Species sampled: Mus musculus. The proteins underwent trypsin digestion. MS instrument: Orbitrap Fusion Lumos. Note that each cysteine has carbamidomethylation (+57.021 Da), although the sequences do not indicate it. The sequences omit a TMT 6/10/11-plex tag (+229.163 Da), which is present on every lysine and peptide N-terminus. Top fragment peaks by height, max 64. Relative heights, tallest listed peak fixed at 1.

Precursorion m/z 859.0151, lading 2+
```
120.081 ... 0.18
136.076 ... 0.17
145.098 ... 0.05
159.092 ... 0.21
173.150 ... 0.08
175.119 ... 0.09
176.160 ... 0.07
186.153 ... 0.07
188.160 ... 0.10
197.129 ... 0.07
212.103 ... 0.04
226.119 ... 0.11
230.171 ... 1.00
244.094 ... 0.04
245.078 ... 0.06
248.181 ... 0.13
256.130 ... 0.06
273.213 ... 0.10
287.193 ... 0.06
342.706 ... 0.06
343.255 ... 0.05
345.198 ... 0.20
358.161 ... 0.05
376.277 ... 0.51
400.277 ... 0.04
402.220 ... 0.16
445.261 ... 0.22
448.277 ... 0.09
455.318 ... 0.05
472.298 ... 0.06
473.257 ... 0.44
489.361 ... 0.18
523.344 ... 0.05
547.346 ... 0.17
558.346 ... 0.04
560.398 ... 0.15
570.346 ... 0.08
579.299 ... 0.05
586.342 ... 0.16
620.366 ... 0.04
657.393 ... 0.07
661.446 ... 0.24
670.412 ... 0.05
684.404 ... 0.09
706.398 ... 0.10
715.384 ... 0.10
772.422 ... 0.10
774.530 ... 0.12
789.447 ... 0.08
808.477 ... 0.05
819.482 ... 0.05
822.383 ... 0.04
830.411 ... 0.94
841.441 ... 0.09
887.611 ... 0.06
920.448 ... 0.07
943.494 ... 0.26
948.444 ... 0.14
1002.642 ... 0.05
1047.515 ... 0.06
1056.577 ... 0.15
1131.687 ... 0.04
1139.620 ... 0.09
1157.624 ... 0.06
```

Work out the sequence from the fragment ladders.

Precursor: m/z 859.0151; charge: 2+; neutral mass: 1716.016 Da.

Reading from the C-terminal end, the y series starts at water plus a proton (19.018):
y1 376.277: +357.259 = K(+229.16)
y2 489.361: +113.084 = L/I
y3 560.398: +71.037 = A
y4 661.446: +101.048 = T
y5 774.530: +113.084 = L/I
y6 887.611: +113.081 = L/I
y7 1002.642: +115.031 = D
y8 1131.687: +129.045 = E
Intact peptide (MH+) less the final y ion: 585.34 = a gap, not read here

b ions, from the N-terminus, starting at a proton (1.007):
b1 345.198: +344.191 = D with the terminal +229.16
b2 402.220: +57.022 = G
b3 473.257: +71.037 = A
b4 586.342: +113.085 = L/I
b5 715.384: +129.042 = E
b6 830.411: +115.027 = D
b7 943.494: +113.083 = L/I
b8 1056.577: +113.083 = L/I
b9 1157.624: +101.047 = T
Beyond the last b ion, up to the whole peptide (MH+, less water): 541.39 = a gap, not read here

The matched peptide reads DGAIEDIITALK and has a calculated mass of 1716.007 Da. These steps cannot tell L from I.

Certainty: 0.99
Explained peaks:
376.277 → y1
489.361 → y2
560.398 → y3
661.446 → y4
774.530 → y5
887.611 → y6
1002.642 → y7
1131.687 → y8
345.198 → b1
402.220 → b2
473.257 → b3
586.342 → b4
715.384 → b5
830.411 → b6
943.494 → b7
1056.577 → b8
1157.624 → b9
1139.620 → b9-H2O
445.261 → a3
558.346 → a4
245.078 → internal ED
358.161 → internal IED
230.171 → intact tag